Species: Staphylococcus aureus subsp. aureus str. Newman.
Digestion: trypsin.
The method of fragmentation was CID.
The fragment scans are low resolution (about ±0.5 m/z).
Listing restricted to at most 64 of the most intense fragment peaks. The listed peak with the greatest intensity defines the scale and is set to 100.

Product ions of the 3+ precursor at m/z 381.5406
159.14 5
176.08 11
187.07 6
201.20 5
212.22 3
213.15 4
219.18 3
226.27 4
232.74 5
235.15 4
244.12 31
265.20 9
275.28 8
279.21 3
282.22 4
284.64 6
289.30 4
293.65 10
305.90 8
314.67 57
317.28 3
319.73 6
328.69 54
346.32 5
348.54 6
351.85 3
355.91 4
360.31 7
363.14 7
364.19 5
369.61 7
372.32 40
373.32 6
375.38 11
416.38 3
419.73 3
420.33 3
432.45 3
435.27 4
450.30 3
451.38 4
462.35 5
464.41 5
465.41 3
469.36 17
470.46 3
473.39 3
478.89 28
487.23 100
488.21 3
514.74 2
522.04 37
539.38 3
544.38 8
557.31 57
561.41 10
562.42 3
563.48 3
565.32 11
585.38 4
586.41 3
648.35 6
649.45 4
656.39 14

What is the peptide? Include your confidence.
DAKELVDGAPK
Estimated confidence: confident
Also possible: nothing close

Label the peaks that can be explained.
187.07 b2, 244.12 y2, 293.65 y6++, 328.69 b6++, 372.32 y4, 373.32 y4 isotope, 478.89 y9++, 487.23 y5, 488.21 y5 isotope, 557.31 b5, 656.39 b6

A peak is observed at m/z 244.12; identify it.
m/z 244.12 is y2: the last 2 residues (PK), charge 1+.